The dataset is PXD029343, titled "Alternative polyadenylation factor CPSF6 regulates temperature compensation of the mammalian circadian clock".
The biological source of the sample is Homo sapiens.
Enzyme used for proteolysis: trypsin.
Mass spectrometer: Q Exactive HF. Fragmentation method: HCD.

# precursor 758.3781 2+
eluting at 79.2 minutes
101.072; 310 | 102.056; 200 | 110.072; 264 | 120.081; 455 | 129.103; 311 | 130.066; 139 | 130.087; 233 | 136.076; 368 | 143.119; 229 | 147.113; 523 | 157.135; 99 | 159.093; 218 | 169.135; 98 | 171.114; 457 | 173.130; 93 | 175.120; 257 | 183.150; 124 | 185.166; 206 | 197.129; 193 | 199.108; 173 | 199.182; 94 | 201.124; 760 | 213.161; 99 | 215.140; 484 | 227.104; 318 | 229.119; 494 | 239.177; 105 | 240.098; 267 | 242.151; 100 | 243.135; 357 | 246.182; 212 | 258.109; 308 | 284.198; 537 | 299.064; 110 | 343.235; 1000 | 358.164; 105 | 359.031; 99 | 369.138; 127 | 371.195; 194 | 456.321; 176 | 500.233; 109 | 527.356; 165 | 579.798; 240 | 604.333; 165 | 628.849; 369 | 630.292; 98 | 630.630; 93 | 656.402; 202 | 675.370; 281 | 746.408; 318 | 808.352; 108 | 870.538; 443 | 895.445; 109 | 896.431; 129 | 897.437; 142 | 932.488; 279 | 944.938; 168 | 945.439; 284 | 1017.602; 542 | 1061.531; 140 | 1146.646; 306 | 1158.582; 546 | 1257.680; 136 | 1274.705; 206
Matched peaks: 147.113 y1, 246.182 y2, 604.333 y6, 675.370 y7, 746.408 y8, 932.488 y9, 1061.531 y10, 1158.582 y11, 579.798 y11(2+), 229.119 b2, 358.164 b3, 129.103 y1-H2O, 130.087 y1-NH3, 201.124 a2, 102.056 imm E, 159.093 imm W
Peptide call: N(+0.98)LEPEWAAAASEVK (0.98)
Modifications: deamidation on N1
Monoisotopic mass: 1514.7253 Da
Mass error: +10.8 ppm
Explained intensity: 30%
Bonds covered: 9 of 13
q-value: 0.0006
Protein: Protein disulfide-isomerase A6 (PDIA6, Q15084)
Residues: 195-208
Measured neutral mass: 1514.742 Da
Stretches of unproven order: N1-L2, A9-E12